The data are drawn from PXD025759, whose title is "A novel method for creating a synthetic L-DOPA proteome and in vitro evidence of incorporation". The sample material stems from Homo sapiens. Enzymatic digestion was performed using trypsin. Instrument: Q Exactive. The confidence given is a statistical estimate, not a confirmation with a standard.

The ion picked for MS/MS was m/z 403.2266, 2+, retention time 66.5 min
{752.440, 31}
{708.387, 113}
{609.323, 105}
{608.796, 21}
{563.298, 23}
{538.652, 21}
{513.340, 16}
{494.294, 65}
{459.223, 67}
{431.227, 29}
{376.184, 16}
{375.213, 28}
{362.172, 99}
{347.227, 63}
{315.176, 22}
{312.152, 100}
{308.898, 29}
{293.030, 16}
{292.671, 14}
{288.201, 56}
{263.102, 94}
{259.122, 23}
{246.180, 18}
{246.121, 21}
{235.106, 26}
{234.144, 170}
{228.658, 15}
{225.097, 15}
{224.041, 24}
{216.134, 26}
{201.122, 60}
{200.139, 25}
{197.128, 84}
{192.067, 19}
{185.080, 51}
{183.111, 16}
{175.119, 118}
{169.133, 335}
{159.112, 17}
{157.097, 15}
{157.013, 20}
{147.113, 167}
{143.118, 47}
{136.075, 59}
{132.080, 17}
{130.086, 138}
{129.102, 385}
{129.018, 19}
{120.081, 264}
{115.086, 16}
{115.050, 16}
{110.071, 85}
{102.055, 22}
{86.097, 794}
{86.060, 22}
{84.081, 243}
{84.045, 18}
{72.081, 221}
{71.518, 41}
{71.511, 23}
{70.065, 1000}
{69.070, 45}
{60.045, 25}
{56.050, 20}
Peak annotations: 147.113 y1 +K; 234.144 y2 +S; 347.227 y3 +L; 494.294 y4 +F; 609.323 y5 +D; 708.387 y6 +V; 197.128 b2 +PV; 312.152 b3 +D; 459.223 b4 +F; 129.102 y1-H2O; 130.086 y1-NH3; 216.134 y2-H2O; 169.133 a2; 431.227 a4; 183.111 internal LS-H2O; 201.122 internal LS; 235.106 internal DF-CO; 263.102 internal DF; 362.172 internal VDF; 376.184 internal DFL; 60.045 S immonium; 70.065 P immonium; 72.081 V immonium; 84.081 K-NH3 immonium; 86.097 L/I immonium; 120.081 F immonium
Call: PVDFLSK
Posterior probability: 99%
PTMs: none
Chemical formula: C38H60N8O11
Calculated monoisotopic mass: 804.4382 Da
Precursor mass error: +0.6 ppm
Intensity explained: 81%
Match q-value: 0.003
Observed mass: 804.439 Da
Peptide ends: one end was not made by the enzyme
Residues the ladder does not order: none